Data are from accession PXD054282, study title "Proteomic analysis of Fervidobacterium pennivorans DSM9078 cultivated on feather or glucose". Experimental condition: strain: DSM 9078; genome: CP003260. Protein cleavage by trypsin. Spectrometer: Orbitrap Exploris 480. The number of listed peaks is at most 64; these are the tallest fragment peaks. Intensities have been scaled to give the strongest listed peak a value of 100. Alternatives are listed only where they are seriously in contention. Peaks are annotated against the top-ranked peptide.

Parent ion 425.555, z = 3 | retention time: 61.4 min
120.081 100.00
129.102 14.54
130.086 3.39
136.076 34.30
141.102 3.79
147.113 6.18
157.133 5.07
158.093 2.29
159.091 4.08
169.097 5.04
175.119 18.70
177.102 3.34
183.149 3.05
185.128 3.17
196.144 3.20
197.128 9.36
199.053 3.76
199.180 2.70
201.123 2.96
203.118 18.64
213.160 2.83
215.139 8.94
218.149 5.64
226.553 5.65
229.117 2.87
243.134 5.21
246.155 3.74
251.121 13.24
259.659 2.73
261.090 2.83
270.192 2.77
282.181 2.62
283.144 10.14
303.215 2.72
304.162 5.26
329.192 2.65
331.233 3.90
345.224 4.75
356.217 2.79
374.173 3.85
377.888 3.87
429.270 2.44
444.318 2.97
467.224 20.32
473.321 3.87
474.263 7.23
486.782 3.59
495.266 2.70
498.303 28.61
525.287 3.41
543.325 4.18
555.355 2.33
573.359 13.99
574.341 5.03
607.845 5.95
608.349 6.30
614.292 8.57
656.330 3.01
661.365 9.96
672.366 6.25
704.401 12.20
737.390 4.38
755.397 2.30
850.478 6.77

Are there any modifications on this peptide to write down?
No, none.

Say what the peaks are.
175.119  y1+ +R
304.162  y2+ +E
467.224  y3+ +Y
614.292  y4+ +F
270.192  b2+ +RI
498.303  b4+ +LD
661.365  b5+ +Y
158.093  y1-NH3+
201.123  int. LD-CO
229.117  int. LD
120.081  imm F
136.076  imm Y

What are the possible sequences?
RILDYFYER
Chance of being right: 99%

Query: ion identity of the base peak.
m/z 120.081 corresponds to imm F, i.e. the immonium ion of phenylalanine.